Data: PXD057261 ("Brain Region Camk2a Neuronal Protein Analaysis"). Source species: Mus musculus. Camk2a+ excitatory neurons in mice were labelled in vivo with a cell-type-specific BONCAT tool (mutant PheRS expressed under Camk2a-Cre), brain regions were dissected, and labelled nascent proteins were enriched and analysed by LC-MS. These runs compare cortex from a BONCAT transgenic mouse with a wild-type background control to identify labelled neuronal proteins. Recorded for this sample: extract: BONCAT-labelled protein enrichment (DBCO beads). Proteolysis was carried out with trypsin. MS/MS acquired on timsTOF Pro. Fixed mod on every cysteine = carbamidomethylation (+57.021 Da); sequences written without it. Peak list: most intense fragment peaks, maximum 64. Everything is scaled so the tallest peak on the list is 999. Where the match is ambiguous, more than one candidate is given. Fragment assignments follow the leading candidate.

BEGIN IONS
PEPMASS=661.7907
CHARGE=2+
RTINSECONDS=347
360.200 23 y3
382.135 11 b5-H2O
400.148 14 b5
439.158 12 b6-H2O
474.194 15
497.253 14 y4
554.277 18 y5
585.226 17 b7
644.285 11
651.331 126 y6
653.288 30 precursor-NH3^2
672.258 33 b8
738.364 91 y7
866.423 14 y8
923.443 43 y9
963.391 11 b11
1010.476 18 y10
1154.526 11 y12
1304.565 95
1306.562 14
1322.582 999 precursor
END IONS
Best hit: [-17.0265]-QGSGSGQSPGHGQR [confident, 99%]
Elemental formula: C51H79N21O21 | Precursor mass error: -6.9 ppm | Intensity explained: 92% | Bonds covered: 9 of 13 | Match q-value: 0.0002 | Source protein: Hornerin (HRNR, Q86YZ3) | Species: Homo sapiens | Order not fixed by the main ion series: Q1-G2, S3-G4, G12-R14